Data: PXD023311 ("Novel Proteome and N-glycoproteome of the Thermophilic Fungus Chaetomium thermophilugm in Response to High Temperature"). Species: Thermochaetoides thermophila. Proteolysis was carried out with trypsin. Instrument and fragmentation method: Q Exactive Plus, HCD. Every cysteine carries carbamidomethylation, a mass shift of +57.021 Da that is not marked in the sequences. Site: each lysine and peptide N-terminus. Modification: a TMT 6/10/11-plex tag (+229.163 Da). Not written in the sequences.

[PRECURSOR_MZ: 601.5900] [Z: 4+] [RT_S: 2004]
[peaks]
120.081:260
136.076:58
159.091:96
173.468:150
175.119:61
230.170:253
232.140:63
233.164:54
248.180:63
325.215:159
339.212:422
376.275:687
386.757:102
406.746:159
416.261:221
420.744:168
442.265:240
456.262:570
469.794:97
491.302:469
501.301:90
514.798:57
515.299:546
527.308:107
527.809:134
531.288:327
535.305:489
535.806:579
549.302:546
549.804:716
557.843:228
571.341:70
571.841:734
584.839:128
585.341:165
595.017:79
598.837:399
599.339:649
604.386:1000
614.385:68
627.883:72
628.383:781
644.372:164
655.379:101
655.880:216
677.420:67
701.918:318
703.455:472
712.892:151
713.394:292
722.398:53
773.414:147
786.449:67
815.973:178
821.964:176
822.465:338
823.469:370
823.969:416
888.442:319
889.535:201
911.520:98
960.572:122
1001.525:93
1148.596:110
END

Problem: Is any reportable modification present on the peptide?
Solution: The answer is no.

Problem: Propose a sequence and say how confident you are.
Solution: KNAPCIIFIDEIDAIGR - very high

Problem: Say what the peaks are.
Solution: 175.12 [y1], 232.14 [y2], 416.26 [y4], 531.29 [y5], 644.37 [y6], 773.41 [y7], 888.44 [y8], 1001.53 [y9], 1148.60 [y10], 386.76 [b3²⁺], 515.30 [b5²⁺], 571.84 [b6²⁺], 628.38 [b7²⁺], 701.92 [b8²⁺], 815.97 [b10²⁺], 120.08 [imm F], 230.17 [whole tag]

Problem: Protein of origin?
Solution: Mitochondrial respiratory chain complexes assembly protein rca1-like protein (CTHT_0029080, G0S820, Chaetomium thermophilum), residues 547 to 563.